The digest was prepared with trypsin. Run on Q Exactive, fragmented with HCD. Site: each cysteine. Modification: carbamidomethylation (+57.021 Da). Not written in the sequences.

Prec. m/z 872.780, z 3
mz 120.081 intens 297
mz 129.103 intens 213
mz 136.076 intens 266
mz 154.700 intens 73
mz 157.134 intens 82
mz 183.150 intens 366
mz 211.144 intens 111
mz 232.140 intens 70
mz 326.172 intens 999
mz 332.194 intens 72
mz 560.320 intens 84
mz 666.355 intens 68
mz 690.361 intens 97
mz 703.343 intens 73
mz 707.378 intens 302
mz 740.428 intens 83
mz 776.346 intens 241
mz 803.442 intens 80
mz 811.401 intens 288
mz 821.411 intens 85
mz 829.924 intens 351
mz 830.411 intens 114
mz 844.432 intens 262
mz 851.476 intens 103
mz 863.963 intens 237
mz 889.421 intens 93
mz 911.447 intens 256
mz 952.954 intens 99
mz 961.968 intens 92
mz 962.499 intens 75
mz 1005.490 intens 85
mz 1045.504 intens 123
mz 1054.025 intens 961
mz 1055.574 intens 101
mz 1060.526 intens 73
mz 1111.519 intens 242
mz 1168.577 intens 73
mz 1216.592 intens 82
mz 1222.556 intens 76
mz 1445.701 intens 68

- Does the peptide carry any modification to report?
  No, none.

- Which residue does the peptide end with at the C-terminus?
  R, arginine.

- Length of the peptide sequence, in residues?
  Peptide length = 25 residues.

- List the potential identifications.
  IAPLDPSTYGGVNYNPLHFSGAIGR (prob. 0.99)

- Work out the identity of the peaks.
  232.140 = y2, 560.320 = y6, 707.378 = y7, 844.432 = y8, 666.355 = y12 2+, 1445.701 = y13, 829.924 = y16 2+, 911.447 = y17 2+, 961.968 = y18 2+, 1005.490 = y19 2+, 1054.025 = y20 2+, 1111.519 = y21 2+, 1216.592 = y23 2+, 811.401 = y23 3+, 690.361 = y7-NH3, 821.411 = y16-NH3 2+, 952.954 = y18-H2O 2+, 1045.504 = y20-NH3 2+, 157.134 = a2, 211.144 = internal-PL, 120.081 = imm F, 136.076 = imm Y